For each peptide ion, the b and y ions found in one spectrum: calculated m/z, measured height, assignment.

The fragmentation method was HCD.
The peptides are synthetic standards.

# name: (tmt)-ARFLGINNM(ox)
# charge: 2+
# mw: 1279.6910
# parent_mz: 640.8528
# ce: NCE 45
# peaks
166.053 -> 26 y1
280.096 -> 11 y2
301.207 -> 30 b1
359.234 -> 11 b4²⁺
387.745 -> 53 b5²⁺
444.287 -> 27 b6²⁺
457.308 -> 18 b2
501.308 -> 100 b7²⁺
558.330 -> 38 b8²⁺
604.377 -> 6 b3
717.461 -> 8 b4
774.482 -> 44 b5
887.566 -> 23 b6
1001.609 -> 23 b7

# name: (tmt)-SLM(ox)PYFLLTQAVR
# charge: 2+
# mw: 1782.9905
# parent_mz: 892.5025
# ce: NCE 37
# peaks
175.119 -> 43 y1
274.187 -> 5 y2
317.202 -> 76 b1
345.224 -> 5 y3
430.286 -> 81 b2
473.283 -> 10 y4
574.331 -> 14 y5
577.322 -> 29 b3
687.415 -> 14 y6
800.499 -> 14 y7
837.438 -> 5 b5
947.567 -> 14 y8
984.506 -> 10 b6
1097.590 -> 10 b7
1110.631 -> 10 y9
1207.683 -> 100 y10

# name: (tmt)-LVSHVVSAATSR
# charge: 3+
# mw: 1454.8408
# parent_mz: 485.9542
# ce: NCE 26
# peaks
175.119 -> 3 y1
333.710 -> 100 b4²⁺
346.190 -> 1 y7²⁺
363.199 -> 3 y3
383.245 -> 61 b5²⁺
432.779 -> 22 b6²⁺
434.236 -> 11 y4
442.323 -> 3 b2
464.254 -> 2 y9²⁺
476.295 -> 8 b7²⁺
505.273 -> 12 y5
511.813 -> 2 b8²⁺
529.355 -> 17 b3
547.332 -> 2 b9²⁺
592.305 -> 67 y6
666.414 -> 33 b4
691.373 -> 78 y7
765.482 -> 2 b5
790.442 -> 14 y8

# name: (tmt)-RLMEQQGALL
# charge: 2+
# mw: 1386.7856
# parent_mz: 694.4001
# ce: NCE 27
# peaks
132.102 -> 1 y1
245.186 -> 10 y2
386.271 -> 2 b1
444.252 -> 2 b5²⁺
508.281 -> 7 b6²⁺
536.792 -> 10 b7²⁺
572.311 -> 64 b8²⁺
628.853 -> 100 b9²⁺
629.362 -> 50 y6
630.396 -> 2 b3
759.438 -> 4 b4
887.497 -> 2 b5
1015.556 -> 2 b6
1072.577 -> 1 b7
1143.614 -> 7 b8
1256.698 -> 1 b9